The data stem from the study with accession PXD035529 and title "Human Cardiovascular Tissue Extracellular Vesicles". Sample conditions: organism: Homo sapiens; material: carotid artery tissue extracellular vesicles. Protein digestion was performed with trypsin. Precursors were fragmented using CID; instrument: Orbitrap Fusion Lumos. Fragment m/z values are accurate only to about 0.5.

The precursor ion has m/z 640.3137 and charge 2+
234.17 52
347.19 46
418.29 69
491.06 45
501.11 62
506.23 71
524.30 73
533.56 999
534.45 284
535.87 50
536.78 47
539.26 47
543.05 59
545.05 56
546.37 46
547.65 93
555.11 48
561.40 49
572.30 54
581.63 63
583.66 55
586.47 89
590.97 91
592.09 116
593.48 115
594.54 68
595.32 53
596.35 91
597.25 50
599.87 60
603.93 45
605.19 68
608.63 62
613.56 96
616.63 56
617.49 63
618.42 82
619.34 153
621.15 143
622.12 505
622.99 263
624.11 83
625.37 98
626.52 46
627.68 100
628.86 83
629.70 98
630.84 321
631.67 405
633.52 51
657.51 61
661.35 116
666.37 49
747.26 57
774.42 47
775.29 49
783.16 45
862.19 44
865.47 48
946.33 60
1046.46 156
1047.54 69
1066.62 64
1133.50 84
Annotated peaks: 234.17 is y2+, 347.19 is y3+, 418.29 is y4+, 506.23 is b4+, 533.56 is y9++, 619.34 is b5+, 631.67 is p-H2O++, 661.35 is y6+, 747.26 is b6+, 774.42 is y7+, 1046.46 is b9+, 1133.50 is b10+
Ranking: {"DVQM(+31.99)LQDAISK": "90%"}
Elemental formula: C52H90N14O21S
Theoretical neutral mass: 1278.6126 Da
Precursor mass error: +0.2 ppm
Precursor neutral mass: 1278.613 Da
Order not fixed by the main ion series: D1-V2, Q3-M4